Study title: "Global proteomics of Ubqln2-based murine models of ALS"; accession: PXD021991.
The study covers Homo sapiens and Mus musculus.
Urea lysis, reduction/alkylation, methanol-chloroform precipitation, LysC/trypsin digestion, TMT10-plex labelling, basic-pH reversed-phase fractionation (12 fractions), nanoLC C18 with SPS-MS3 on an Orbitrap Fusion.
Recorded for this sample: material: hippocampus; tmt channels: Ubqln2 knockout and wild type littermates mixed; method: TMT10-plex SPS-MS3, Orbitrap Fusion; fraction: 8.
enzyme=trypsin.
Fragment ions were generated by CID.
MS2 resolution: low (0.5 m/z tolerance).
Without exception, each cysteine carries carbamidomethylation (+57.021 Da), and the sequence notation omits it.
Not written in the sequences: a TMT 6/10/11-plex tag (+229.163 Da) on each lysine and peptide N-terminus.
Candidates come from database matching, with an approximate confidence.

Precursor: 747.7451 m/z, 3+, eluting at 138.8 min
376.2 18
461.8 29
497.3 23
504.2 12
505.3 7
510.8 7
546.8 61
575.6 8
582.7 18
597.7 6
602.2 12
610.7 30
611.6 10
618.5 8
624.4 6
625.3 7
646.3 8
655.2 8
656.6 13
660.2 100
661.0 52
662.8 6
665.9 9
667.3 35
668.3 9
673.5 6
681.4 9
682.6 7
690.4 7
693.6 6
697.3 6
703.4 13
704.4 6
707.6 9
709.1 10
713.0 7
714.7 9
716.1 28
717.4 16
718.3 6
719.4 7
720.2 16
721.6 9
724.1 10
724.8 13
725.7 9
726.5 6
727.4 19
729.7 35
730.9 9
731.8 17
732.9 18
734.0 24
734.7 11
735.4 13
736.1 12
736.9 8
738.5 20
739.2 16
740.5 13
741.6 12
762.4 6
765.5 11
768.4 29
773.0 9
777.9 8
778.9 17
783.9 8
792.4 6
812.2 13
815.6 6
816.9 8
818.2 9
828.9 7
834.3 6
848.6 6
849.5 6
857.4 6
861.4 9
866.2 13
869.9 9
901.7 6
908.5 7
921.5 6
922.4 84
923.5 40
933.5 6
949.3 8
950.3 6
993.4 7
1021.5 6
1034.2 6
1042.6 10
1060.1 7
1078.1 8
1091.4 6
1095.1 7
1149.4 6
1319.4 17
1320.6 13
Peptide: ASTFEEVVQVPSAYQK (confidence 0.99)
Elemental formula: C96[13C]8H163N21[15N]2O31
Calculated monoisotopic mass: 2240.2094 Da
Precursor error: +1.8 ppm
Cleavages seen: 8 of 15
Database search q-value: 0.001
Precursor neutral mass: 2240.213 Da
Stretches of unproven order: A1-E5, E6-V7, P11-A13
What each peak is: 376.2 -> y1 | 504.2 -> y2 | 667.3 -> y3 | 922.4 -> y6 | 461.8 -> y6 2+ | 1021.5 -> y7 | 739.2 -> y11 2+ | 993.4 -> b7 | 546.8 -> b8 2+ | 610.7 -> b9 2+ | 660.2 -> b10 2+ | 933.5 -> b15 2+ | 778.9 -> b13-H2O 2+ | 668.3 -> y3 isotope | 923.5 -> y6 isotope